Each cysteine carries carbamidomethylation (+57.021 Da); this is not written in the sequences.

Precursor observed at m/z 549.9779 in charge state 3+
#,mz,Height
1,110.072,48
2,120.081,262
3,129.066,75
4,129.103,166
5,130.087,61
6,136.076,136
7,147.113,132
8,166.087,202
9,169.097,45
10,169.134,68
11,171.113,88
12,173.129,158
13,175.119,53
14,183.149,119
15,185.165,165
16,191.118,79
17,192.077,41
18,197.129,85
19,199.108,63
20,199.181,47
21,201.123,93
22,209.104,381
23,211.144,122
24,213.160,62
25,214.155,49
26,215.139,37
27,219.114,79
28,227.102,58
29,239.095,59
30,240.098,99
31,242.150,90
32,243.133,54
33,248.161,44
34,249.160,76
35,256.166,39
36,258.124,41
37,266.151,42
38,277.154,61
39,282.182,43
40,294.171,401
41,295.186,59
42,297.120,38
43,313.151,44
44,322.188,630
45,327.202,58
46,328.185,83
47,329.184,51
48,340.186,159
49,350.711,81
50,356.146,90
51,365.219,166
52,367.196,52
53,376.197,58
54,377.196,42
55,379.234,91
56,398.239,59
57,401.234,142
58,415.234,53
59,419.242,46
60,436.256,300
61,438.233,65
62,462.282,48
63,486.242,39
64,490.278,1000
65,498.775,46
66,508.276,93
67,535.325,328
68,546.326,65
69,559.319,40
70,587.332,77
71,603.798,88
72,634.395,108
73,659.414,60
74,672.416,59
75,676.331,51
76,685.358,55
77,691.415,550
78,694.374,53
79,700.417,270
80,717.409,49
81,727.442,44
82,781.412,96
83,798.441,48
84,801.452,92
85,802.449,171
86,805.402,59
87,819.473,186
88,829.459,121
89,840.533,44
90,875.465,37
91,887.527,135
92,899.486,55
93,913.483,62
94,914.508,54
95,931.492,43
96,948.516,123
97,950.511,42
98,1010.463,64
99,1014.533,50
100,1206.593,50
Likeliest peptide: AHIPAPLEQGVVAAFK
How sure: 99%
Modifications: none | Elemental formula: C77H122N20O20 | Error: -1.5 ppm | Intensity explained: 66% | Source protein: Tigger transposable element-derived protein 5 (TIGD5, Q53EQ6) | Location: 411-426
Explained peaks: 110.07 immonium H, 120.08 immonium F, 129.10 y1-H2O, 130.09 y1-NH3, 147.11 y1, 169.10 internal PA, 171.11 internal VA, 183.15 internal IP-CO, 191.12 internal AF-CO, 209.10 b2, 211.14 internal IP, 215.14 internal LE-CO, 219.11 internal AF, 242.15 internal VAA, 243.13 internal LE, 256.17 internal GVV, 266.15 internal PAP, 277.15 y2-NH3, 282.18 internal IPA, 294.17 b6++, 322.19 b3, 327.20 internal GVVA, 340.19 internal PLE, 350.71 b7++, 365.22 y3, 379.23 internal IPAP, 401.23 b4-H2O, 415.23 b8++, 419.24 b4, 436.26 y4, 462.28 a5, 490.28 b5, 508.28 internal PAPLE, 535.33 y5, 587.33 b6, 634.40 y6, 672.42 a7, 691.42 y7, 700.42 b7, 802.45 y8-NH3, 819.47 y8, 829.46 b8, 931.49 y9-NH3, 948.52 y9, 1014.53 b10

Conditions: The sample comes from Homo sapiens. The digesting enzyme was trypsin. Fragmentation was done with HCD.